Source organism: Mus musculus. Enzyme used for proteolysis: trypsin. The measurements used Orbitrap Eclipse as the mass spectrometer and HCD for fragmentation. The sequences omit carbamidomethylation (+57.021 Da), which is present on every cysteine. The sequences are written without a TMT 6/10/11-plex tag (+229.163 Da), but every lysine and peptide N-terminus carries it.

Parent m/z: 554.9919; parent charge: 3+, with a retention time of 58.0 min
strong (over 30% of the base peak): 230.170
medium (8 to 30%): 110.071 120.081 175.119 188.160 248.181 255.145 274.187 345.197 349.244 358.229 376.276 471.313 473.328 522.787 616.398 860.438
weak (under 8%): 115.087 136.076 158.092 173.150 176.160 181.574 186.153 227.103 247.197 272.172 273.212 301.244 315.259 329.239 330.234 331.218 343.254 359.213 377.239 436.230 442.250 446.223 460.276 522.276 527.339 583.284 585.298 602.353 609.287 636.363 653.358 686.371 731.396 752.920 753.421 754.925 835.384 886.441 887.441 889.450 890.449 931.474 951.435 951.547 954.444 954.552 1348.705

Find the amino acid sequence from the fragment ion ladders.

Precursor record: m/z 554.9919 | charge 3+ | neutral mass 1661.954 Da.

Take a proton (1.007) as the start and read the b series from the N-terminus:
b1 358.229: +357.222 = Q with the terminal +229.16
b2 471.313: +113.084 = L/I
b3 602.353: +131.040 = M
b4 731.396: +129.043 = E
b5 860.438: +129.042 = E
b6 931.474: +71.036 = A
Remaining mass between the last b ion and MH+ - H2O: 713.48 = a stretch that the mass alone does not identify

Putting the steps together: QLMEEA{713.48}. This is not a full sequence. L stands for leucine or isoleucine, which have the same mass.

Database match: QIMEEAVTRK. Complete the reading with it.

713.48 = VTRK[TMT6plex] (calculated 713.475)
The peptide's calculated mass is 1661.954 Da.

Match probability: 99%
Peak annotations:
cleaved tag 230.170
a1 330.234
b1 358.229
y1 376.276
b2 471.313
b3 602.353
y3-NH3 616.398
b4 731.396
b5 860.438
b6 931.474